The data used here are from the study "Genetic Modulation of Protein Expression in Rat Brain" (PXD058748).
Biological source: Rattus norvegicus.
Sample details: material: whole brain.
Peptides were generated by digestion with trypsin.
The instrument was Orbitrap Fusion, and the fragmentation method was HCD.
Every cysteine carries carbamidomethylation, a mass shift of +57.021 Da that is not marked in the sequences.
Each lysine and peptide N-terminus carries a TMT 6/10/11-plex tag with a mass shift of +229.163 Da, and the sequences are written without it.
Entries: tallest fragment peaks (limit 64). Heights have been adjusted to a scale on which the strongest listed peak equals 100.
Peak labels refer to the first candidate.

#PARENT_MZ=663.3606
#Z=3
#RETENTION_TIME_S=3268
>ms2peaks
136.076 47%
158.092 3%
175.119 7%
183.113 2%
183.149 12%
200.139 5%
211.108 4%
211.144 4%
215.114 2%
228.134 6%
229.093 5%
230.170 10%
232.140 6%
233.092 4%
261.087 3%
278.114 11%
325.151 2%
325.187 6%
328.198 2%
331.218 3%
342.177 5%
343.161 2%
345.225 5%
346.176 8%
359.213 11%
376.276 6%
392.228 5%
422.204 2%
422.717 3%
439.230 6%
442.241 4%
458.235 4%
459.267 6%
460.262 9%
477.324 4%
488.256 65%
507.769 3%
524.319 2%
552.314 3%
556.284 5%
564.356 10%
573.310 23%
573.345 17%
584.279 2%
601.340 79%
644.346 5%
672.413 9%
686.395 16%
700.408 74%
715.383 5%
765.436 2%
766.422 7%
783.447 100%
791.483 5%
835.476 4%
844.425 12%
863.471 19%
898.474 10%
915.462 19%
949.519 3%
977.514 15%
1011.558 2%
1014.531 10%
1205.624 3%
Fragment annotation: 175.119 is y1 +R | 232.140 is y2 +G | 345.225 is y3 +L | 459.267 is y4 +N | 573.310 is y5 +N | 686.395 is y6 +L | 783.447 is y7 +P | 392.228 is y7 2+ | 898.474 is y8 +D | 1011.558 is y9 +L | 359.213 is b1 +E | 488.256 is b2 +E | 601.340 is b3 +I | 700.408 is b4 +V | 863.471 is b5 +Y | 977.514 is b6 +N | 1205.624 is b8 +LD | 158.092 is y1-NH3 | 215.114 is y2-NH3 | 328.198 is y3-NH3 | 442.241 is y4-NH3 | 556.284 is y5-NH3 | 766.422 is y7-NH3 | 331.218 is a1 | 460.262 is a2 | 573.345 is a3 | 672.413 is a4 | 835.476 is a5 | 949.519 is a6 | 183.149 is int. PL-CO | 200.139 is int. NL-CO | 211.144 is int. PL | 228.134 is int. NL | 229.093 is int. NN | 278.114 is int. YN | 325.187 is int. PLN | 342.177 is int. LNN | 343.161 is int. NLD | 439.230 is int. PLNN | 552.314 is int. PLNNL | 136.076 is immonium Y | 230.170 is cleaved tag
Sequence: EEIVYNLDPLNNLGR
Confidence in the match: 0.99
Other candidates: none found
Modified residues: only the fixed ones; Chemical formula: C85[13C]4H143N22[15N]O28; Share of listed intensity explained: 85%; Bonds covered: 14 of 14; Order not fixed by the main ion series: none
Likely interfering peptide: LGEDAEAVLAGAVSTK/3 at m/z 663.71, with 376.276 is y1 | 477.324 is y2 | 564.356 is y3 | 644.346 is b4 | 715.383 is b5 | 791.483 is y6 | 844.425 is b6 | 915.462 is b7 | 1014.531 is b8